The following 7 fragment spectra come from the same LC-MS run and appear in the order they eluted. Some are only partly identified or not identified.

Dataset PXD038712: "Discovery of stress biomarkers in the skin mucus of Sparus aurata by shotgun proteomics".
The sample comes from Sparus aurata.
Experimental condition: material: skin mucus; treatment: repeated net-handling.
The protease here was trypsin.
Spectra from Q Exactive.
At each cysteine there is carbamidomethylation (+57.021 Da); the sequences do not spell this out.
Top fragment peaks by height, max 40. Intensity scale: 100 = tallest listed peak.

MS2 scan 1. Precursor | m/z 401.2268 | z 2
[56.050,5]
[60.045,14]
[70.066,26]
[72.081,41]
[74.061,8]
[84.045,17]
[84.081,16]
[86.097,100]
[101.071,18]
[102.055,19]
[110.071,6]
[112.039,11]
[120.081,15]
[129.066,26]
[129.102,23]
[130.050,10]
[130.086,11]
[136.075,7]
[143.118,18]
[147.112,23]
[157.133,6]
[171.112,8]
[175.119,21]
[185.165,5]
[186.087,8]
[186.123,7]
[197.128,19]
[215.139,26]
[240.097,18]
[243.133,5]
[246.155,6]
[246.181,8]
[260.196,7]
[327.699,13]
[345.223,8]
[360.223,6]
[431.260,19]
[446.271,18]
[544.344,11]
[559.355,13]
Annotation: 147.112 y(1)+, 246.181 y(2)+, 360.223 y(3)+, 431.260 y(4)+, 544.344 y(5)+, 130.050 b(1)+, 129.102 y(1)-H2O+, 130.086 y(1)-NH3+, 240.097 b(2)-H2O+, 102.055 a(1)+, 186.087 internal-AN, 60.045 imm. S, 72.081 imm. V, 84.045 imm. Q-NH3, 84.081 imm. K-NH3, 86.097 imm. L/I, 101.071 imm. Q
Candidate: (ac)-SQIANVK
Confidence: 0.99
Close rivals: n/a
Calculated mass: 800.4392 Da | Bonds covered: 6 of 6 | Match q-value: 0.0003

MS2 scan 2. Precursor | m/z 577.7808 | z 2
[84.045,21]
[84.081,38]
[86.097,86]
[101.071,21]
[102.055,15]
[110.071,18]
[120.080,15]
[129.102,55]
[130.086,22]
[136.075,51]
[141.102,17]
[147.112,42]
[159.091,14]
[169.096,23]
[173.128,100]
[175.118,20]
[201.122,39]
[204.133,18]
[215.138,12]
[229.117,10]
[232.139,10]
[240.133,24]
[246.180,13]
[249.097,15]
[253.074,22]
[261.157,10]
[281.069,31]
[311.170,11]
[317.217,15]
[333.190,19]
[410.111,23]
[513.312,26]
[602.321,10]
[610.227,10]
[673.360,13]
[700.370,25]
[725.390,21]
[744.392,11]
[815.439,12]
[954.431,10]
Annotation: 147.112 y(1)+, 204.133 y(2)+, 317.217 y(3)+, 954.431 y(8)+, 201.122 b(2)+, 129.102 y(1)-H2O+, 130.086 y(1)-NH3+, 173.128 a(2)+, 84.045 imm. E-H2O, 84.081 imm. K-NH3, 86.097 imm. L/I, 102.055 imm. E, 120.080 imm. F
Candidate: TVCNSEFLGK
Confidence: 0.90
Close rivals: n/a
Calculated mass: 1153.5438 Da | Bonds covered: 4 of 9 | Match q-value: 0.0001 | Source protein: Eukaryotic translation initiation factor 4 gamma 2 (EIF4G2, A0A671XJ53) | Position in protein: 61-70

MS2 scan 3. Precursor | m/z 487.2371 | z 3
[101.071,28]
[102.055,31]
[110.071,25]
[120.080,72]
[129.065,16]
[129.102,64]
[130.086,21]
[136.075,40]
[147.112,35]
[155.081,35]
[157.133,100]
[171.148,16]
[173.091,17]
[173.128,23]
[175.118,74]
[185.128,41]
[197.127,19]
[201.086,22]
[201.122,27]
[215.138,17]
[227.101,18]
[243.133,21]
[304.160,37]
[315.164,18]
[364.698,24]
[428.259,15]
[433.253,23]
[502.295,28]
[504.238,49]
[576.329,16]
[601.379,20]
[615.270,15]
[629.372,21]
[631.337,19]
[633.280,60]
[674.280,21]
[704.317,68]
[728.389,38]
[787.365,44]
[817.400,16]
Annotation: 175.118 y(1)+, 304.160 y(2)+, 504.238 y(4)+, 633.280 y(5)+, 704.317 y(6)+, 817.400 y(7)+, 315.164 b(3)+, 615.270 y(5)-H2O+, 101.071 imm. Q, 102.055 imm. E
Candidate: NSLEAQIAEAEER
Confidence: 0.99
Close rivals: n/a
Calculated mass: 1458.6951 Da | Bonds covered: 7 of 12 | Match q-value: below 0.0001 | Source protein: Keratin, type II cytoskeletal 8-like (LOC115583920, A0A671XHD7) | Position in protein: 398-410

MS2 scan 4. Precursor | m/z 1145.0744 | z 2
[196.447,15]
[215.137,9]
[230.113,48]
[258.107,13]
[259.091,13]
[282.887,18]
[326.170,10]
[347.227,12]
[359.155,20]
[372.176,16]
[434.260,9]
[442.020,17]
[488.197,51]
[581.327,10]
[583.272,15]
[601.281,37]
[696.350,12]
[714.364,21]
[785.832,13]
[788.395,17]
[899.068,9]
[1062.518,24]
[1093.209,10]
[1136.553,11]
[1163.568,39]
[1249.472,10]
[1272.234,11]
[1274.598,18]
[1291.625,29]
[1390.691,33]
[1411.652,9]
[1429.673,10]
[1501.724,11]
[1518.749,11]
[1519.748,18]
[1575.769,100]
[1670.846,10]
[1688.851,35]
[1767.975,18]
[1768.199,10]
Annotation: 347.227 y(3)+, 434.260 y(4)+, 581.327 y(5)+, 1062.518 y(9)+, 1163.568 y(10)+, 1291.625 y(11)+, 1390.691 y(12)+, 1518.749 y(13)+, 1575.769 y(14)+, 788.395 y(14)++, 1688.851 y(15)+, 230.113 b(2)+, 359.155 b(3)+, 488.197 b(4)+, 601.281 b(5)+, 714.364 b(6)+, 1274.598 y(11)-NH3+, 1501.724 y(13)-NH3+, 1670.846 y(15)-H2O+, 583.272 b(5)-H2O+, 696.350 b(6)-H2O+, 1136.553 p-NH3++, 258.107 internal-QE, 259.091 internal-EE, 372.176 internal-EEL, 1519.748 y(13)+ isotope
Candidate: TQEELLGQVQTSHQEFSSLK
Confidence: 0.99
Close rivals: n/a
Calculated mass: 2288.1285 Da | Bonds covered: 13 of 19 | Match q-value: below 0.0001 | Source protein: Programmed cell death 6-interacting protein (pdcd6ip, A0A671U1Q6) | Position in protein: 620-639

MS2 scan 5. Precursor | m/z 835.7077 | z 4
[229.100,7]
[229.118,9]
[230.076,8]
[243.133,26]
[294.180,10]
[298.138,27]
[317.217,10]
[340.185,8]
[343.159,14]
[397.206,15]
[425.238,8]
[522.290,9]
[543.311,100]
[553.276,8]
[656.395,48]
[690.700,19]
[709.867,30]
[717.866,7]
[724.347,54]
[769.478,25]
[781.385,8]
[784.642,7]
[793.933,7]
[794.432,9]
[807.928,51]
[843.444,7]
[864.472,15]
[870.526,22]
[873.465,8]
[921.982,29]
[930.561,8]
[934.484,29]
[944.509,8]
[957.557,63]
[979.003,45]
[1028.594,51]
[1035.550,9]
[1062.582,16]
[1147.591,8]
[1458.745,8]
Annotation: 317.217 y(3)+, 543.311 y(5)+, 656.395 y(6)+, 769.478 y(7)+, 870.526 y(8)+, 957.557 y(9)+, 1028.594 y(10)+, 243.133 b(2)+, 340.185 b(3)+, 229.100 internal-PM, 229.118 internal-LD, 230.076 internal-DN, 294.180 internal-PPV, 298.138 internal-PEA, 343.159 internal-LDN, 397.206 internal-PEAV, 425.238 internal-PVLD, 522.290 internal-PPVLD, 553.276 internal-PMAGPV
Candidate: LEPPVLDSDPLKPMAGPVLDNLASTLLPEAVK
Confidence: 0.90
Close rivals: n/a
Calculated mass: 3338.8047 Da | Bonds covered: 9 of 31 | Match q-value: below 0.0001 | Source protein: Calpastatin (cast, A0A671UB59) | Position in protein: 984-1015

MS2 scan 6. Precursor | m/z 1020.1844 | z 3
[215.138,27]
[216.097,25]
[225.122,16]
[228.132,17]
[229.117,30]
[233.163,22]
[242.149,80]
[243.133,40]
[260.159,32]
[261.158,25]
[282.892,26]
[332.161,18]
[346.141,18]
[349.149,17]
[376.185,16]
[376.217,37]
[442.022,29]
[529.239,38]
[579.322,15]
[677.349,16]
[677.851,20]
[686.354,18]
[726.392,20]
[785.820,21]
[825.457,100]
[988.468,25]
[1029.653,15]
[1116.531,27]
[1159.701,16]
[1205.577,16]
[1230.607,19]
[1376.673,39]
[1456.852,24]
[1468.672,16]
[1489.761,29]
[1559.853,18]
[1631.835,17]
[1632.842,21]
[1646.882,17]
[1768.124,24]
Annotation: 260.159 y(2)+, 579.322 b(5)+, 726.392 b(6)+, 825.457 b(7)+, 686.354 b(12)++, 242.149 y(2)-H2O+, 243.133 y(2)-NH3+, 677.349 b(12)-H2O++, 1205.577 b(21)-NH3++, 332.161 internal-PFS, 349.149 internal-FSN, 677.851 b(12)-H2O++ isotope
Candidate: IISHQFVPFSNTFIYNAMSQTSATLQL
Confidence: 0.60
Close rivals: n/a

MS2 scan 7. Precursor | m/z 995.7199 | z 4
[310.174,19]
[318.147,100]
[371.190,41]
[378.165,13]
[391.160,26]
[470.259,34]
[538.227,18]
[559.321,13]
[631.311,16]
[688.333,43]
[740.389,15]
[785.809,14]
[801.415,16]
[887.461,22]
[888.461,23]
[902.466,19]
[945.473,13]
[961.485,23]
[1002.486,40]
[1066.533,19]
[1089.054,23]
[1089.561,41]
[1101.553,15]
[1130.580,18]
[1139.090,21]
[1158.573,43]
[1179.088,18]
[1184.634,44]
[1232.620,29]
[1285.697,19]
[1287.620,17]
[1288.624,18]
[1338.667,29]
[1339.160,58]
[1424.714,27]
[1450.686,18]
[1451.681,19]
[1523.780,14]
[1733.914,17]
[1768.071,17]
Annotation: 310.174 y(2)+, 961.485 y(7)+, 1089.054 y(18)++, 1338.667 y(23)++, 391.160 b(3)+, 538.227 b(4)+, 1089.561 y(18)++ isotope, 1339.160 y(23)++ isotope
Candidate: DFQFFTGESMNPDGMVGLLNFREDGITPYMLFYK
Confidence: 0.60
Close rivals: n/a